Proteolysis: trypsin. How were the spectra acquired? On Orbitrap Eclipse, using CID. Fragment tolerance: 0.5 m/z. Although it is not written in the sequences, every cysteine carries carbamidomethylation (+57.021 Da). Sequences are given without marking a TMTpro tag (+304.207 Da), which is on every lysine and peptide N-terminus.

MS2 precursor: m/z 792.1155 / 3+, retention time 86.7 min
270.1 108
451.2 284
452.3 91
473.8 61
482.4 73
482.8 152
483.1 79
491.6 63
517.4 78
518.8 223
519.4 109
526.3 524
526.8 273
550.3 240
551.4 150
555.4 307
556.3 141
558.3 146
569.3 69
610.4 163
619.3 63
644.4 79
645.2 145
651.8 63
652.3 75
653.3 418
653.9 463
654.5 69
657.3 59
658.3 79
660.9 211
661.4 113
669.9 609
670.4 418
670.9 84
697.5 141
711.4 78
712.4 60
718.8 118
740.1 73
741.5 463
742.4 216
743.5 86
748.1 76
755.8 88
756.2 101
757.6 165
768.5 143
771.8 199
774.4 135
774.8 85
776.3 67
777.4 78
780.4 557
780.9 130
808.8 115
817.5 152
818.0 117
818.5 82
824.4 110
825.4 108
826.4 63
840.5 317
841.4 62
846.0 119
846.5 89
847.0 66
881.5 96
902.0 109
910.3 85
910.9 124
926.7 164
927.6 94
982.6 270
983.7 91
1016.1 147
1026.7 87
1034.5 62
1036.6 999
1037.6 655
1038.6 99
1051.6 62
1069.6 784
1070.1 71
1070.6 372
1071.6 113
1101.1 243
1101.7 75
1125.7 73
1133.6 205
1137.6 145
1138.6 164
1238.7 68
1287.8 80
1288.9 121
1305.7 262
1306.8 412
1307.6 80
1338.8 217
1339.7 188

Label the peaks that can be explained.
555.4,y5
741.5,y7
840.5,y8
1036.6,y10
518.8,y10^2
569.3,y11^2
1305.7,y13
653.3,y13^2
711.4,b4
881.5,b6
982.6,b7
1069.6,b8
619.3,b10^2
1338.8,b11
669.9,b11^2
817.5,b14^2
846.0,b15^2
1287.8,y13-H2O
644.4,y13-H2O^2
1051.6,b8-H2O
660.9,b11-H2O^2
1138.6,a9
610.4,b3 or b10-H2O^2
556.3,y5 iso1
742.4,y7 iso1
841.4,y8 iso1
983.7,b7 iso1
1037.6,y10 iso1
1339.7,b11 iso1

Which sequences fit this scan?
FTGTLGTSPATPVVGEPLGIR (confidence 99%)

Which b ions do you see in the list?
b4, b6, b7, b8, b10, b11, b14 and b15.

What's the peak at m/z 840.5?
m/z 840.5 is identified as y8, representing the last 8 residues (VGEPLGIR), charge 1+.